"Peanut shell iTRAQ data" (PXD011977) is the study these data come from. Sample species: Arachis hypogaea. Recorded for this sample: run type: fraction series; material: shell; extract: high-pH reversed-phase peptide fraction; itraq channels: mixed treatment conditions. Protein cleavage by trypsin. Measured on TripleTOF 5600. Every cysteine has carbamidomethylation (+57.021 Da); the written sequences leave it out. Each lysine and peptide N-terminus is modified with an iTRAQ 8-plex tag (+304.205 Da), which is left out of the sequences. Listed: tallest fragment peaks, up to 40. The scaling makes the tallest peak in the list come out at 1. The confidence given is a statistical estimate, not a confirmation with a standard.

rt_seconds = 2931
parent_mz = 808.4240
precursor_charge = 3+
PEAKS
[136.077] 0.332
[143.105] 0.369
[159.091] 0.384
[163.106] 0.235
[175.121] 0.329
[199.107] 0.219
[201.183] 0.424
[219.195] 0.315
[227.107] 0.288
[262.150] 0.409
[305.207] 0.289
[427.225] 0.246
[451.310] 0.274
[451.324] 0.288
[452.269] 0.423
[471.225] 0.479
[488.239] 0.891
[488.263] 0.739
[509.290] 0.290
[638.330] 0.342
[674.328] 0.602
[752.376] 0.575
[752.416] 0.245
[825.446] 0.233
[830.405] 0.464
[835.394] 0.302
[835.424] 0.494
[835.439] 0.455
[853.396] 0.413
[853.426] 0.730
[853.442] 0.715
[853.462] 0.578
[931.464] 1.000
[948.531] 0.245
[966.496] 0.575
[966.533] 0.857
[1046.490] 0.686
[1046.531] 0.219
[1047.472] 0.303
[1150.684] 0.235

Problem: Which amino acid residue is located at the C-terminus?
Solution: The residue is arginine (R).

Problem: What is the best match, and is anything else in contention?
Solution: FGENTIIANIDTGVWPESR [99%]

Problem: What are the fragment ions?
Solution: {"159.091": "imm. W", "175.121": "y1", "262.150": "y2", "471.225": "y4-NH3", "488.239": "y4", "674.328": "y5", "752.376": "b4", "825.446": "a5", "830.405": "y7", "835.424": "b5-H2O", "853.442": "b5", "931.464": "y8", "966.533": "b6", "1046.490": "y9"}